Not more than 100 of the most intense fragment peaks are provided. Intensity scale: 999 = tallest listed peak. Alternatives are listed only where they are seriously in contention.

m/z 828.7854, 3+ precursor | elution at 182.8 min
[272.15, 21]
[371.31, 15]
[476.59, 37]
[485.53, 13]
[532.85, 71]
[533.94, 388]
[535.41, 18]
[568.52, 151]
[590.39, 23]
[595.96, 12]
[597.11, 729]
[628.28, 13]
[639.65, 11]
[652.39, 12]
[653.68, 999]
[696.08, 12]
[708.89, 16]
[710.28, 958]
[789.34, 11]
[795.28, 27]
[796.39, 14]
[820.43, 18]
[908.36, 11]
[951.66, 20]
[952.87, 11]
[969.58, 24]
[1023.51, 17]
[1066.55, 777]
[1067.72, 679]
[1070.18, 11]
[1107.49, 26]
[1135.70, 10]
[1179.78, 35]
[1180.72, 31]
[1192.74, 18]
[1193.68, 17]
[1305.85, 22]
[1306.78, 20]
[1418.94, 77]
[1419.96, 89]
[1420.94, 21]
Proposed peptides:
1) [TMT6plex]-TTFIQMLAGLLPPDEGAEVPR (confidence 99%)
Mods: a TMT 6/10/11-plex tag on the N-terminus; Formula: C109[13C]4H183N26[15N]O33S; Theoretical neutral mass: 2483.3297 Da; Error: +1.9 ppm; Matched intensity: 78%; Cleavages seen: 7 of 20; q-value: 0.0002; Protein: ATP-binding cassette sub-family E member 1 (PAPYR_11696, A0ABQ8U5P2); Position in protein: 406-426; Order taken from the database: T1-M6, L7-A8, P13-V19, P20-R21
Matched peaks:
ion	m/z
y2+	272.15
y10++	533.94
b8++	568.52
y11++	590.39
b9++	597.11
b10++	653.68
b11++	710.28
b6+	951.66
y9+	969.58
y10+	1066.55
b19++	1107.49
y11+	1179.78
y11+ isotope	1180.72
b10+	1305.85
b10+ isotope	1306.78
b11+	1418.94

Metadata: The sample was taken from Paratrimastix pyriformis. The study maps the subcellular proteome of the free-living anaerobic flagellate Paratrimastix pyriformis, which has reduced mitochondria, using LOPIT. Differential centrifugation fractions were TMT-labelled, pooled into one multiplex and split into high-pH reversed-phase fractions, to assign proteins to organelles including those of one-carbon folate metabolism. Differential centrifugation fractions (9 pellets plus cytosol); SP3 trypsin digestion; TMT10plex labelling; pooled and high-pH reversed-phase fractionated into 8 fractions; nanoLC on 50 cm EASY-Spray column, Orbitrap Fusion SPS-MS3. Recorded for this sample: material: cells; tmt channels: differential centrifugation subcellular fractions (LOPIT). Enzyme: trypsin. Instrument and fragmentation method: Orbitrap Fusion, CID. Expect fragment mass errors of up to 0.5 m/z.